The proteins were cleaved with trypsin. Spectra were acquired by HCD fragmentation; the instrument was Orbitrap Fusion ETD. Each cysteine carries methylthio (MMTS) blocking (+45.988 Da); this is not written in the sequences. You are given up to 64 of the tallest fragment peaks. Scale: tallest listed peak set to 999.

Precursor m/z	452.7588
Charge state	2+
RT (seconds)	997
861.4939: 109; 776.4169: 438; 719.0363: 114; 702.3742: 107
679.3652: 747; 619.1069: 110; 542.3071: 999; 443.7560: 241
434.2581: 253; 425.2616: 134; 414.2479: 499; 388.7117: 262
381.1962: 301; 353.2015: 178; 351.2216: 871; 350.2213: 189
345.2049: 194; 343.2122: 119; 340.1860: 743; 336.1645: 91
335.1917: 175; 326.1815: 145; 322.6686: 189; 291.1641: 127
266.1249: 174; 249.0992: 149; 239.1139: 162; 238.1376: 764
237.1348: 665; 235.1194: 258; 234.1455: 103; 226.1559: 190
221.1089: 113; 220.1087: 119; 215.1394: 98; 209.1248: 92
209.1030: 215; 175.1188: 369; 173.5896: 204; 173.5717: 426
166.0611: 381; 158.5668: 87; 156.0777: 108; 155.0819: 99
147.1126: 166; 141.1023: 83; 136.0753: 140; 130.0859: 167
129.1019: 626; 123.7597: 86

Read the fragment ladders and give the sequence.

Converting the precursor at m/z 452.7588 (2+) to neutral mass gives 903.503 Da.

Stepping through the y ions from the C-terminus, beginning from water plus a proton (19.018):
y1 175.1188: +156.1010 = R
y3 343.2122: +168.0934 = a gap (could be A + P, in either order)
y4 414.2479: +71.0357 = A
y5 542.3071: +128.0592 = Q
y6 679.3652: +137.0581 = H
y7 776.4169: +97.0517 = P
Beyond the last y ion, up to the whole peptide (MH+): 128.09 = K

What the steps support is KPHQA[168.0934 Da]R; they leave the rest open.

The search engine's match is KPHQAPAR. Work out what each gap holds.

168.0934: PA, 168.090 by calculation
Total: 903.504 Da calculated, 903.503 Da from the precursor.

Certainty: confident, 99%
Peaks accounted for:
ion	m/z
y5	542.31
y6	679.37
y6++	340.19
b4-H2O++	237.13
y4	414.25
y7	776.42
y1	175.12
y7++	388.71
internal PH	235.12
parent-H2O++	443.76
b3-H2O	345.20
b2	226.16
internal HQ	266.12
y3-NH3	326.18
y3	343.21